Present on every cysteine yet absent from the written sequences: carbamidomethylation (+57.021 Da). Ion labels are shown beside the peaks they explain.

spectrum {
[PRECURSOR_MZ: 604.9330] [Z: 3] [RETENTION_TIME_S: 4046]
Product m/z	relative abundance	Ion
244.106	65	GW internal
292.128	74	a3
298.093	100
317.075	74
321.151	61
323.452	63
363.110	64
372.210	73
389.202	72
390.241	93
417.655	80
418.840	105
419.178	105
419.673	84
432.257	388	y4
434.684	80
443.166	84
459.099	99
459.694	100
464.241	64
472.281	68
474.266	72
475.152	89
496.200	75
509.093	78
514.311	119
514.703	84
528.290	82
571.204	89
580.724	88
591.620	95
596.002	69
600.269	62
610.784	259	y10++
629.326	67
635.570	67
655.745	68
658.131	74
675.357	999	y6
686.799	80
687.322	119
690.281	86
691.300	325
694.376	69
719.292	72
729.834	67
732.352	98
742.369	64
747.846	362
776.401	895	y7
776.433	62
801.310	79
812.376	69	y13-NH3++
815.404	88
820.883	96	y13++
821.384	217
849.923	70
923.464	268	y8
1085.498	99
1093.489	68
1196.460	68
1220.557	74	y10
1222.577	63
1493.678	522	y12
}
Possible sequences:
1) GDFLCHCFTGWTGVR - near certain
Modified residues: only the fixed ones
Matched intensity: 43%
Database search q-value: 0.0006
Precursor neutral mass: 1811.777 Da
Residues whose order the peaks leave open: G1-D2, L4-C5, H6-C7, G10-W11, T12-R15

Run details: Digestion: trypsin. These spectra were measured on timsTOF Pro.